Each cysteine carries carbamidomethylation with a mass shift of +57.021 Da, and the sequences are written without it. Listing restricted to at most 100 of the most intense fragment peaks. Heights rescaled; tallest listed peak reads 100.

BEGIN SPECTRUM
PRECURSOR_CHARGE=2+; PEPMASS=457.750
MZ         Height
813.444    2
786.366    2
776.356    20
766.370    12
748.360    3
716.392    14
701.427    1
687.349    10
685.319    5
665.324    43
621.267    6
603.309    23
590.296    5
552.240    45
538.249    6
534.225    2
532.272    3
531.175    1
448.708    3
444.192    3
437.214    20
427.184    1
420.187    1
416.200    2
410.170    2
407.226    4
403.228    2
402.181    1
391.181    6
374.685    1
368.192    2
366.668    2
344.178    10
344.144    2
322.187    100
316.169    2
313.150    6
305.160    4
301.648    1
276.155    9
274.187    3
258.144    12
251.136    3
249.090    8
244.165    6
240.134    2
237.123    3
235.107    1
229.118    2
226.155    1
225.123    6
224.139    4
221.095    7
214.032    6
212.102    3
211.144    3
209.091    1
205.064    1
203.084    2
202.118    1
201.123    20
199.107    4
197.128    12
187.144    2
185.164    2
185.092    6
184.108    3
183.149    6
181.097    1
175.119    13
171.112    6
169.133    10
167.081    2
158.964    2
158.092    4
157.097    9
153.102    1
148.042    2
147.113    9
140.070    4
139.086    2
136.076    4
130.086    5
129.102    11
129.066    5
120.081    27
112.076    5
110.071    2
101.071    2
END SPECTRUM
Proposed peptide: TPIAEEVR (highly likely, 90%)
Elemental formula: C39H67N11O14
Monoisotopic mass: 913.4869 Da
Explained intensity: 12%
Organism: Xenopus laevis
Observed mass: 913.485 Da
Fragment matches:
| m/z | ion |
|---|---|
| 175.119 | y1 +R |
| 274.187 | y2 +V |
| 403.228 | y3 +E |
| 532.272 | y4 +E |
| 603.309 | y5 +A |
| 716.392 | y6 +I |
| 813.444 | y7 +P |
| 407.226 | y7(2+) |
| 199.107 | b2 +TP |
| 158.092 | y1-NH3 |
| 181.097 | b2-H2O |
| 171.112 | a2 |

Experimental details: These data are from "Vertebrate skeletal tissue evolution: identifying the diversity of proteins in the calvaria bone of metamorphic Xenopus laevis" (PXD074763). Source organism: Xenopus laevis. Sample details: material: calvaria bone (frontoparietal); time: stage NF60 (metamorphic tadpole). Proteolysis: trypsin. Spectra from Q Exactive HF-X. Fragment m/z values are singly charged equivalents where a charge could be assigned, and as recorded otherwise.